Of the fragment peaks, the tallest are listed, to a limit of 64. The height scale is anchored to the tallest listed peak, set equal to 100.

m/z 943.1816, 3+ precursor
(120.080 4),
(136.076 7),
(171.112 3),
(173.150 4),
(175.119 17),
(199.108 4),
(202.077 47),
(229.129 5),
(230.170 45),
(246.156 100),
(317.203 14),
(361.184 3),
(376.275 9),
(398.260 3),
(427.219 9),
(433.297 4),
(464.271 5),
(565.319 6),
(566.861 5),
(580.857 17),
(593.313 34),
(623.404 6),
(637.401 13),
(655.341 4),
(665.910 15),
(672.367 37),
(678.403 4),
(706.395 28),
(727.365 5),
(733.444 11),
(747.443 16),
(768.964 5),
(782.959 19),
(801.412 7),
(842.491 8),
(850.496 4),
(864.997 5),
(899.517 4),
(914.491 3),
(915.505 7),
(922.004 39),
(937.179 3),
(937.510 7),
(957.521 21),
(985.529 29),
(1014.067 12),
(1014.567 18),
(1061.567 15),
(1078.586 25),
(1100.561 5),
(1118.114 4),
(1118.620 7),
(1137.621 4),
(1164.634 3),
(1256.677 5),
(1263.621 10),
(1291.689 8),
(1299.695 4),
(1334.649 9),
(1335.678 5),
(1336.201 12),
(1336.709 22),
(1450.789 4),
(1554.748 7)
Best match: (+229.16)-SFELPK(+229.16)LGYAYDALEPTIDAR - 99%
Elemental formula: C125[13C]8H205N27[15N]2O38
Theoretical neutral mass: 2826.5209 Da
Explained intensity: 78%
Bonds covered: 17 of 20
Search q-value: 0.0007
Precursor neutral mass: 2826.523 Da
Order taken from the database: P5-K6, P16-I18
Assigned peaks:
(120.080 4) "immonium F",
(136.076 7) "immonium Y",
(171.112 3) "int LG",
(173.150 4) "n/a",
(175.119 17) "y1",
(199.108 4) "int PT",
(202.077 47) "n/a",
(229.129 5) "y2-NH3",
(230.170 45) "tag ion",
(246.156 100) "y2",
(317.203 14) "b1",
(361.184 3) "y3",
(376.275 9) "n/a",
(398.260 3) "n/a",
(427.219 9) "int PTID",
(433.297 4) "n/a",
(464.271 5) "b2",
(565.319 6) "a3",
(566.861 5) "n/a",
(580.857 17) "b6++",
(593.313 34) "b3",
(623.404 6) "n/a",
(637.401 13) "b7++",
(655.341 4) "y6-NH3",
(665.910 15) "b8++",
(672.367 37) "y6",
(678.403 4) "a4",
(706.395 28) "b4",
(727.365 5) "n/a",
(733.444 11) "n/a",
(747.443 16) "b9++",
(768.964 5) "n/a",
(782.959 19) "b10++",
(801.412 7) "y7",
(842.491 8) "n/a",
(850.496 4) "n/a",
(864.997 5) "n/a",
(899.517 4) "n/a",
(914.491 3) "y8",
(915.505 7) "n/a",
(922.004 39) "b12++",
(937.179 3) "precursor-H2O+++",
(937.510 7) "precursor-NH3+++",
(957.521 21) "b13++",
(985.529 29) "y9",
(1014.067 12) "b14++",
(1014.567 18) "b14++ isotope",
(1061.567 15) "y17++",
(1078.586 25) "b15++",
(1100.561 5) "y10",
(1118.114 4) "y18++",
(1118.620 7) "y18++ isotope",
(1137.621 4) "n/a",
(1164.634 3) "n/a",
(1256.677 5) "n/a",
(1263.621 10) "y11",
(1291.689 8) "b19++",
(1299.695 4) "n/a",
(1334.649 9) "y12",
(1335.678 5) "n/a",
(1336.201 12) "n/a",
(1336.709 22) "n/a",
(1450.789 4) "n/a",
(1554.748 7) "y14"

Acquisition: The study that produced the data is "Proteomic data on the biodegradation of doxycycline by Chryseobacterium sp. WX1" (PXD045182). Sample species: Chryseobacterium sp. P567. Sample conditions: strain: WX1; material: cells; time: 24 h; medium: doxycycline degradation medium. Digestion protease: trypsin. MS/MS on Orbitrap Exploris 480, fragmentation by HCD.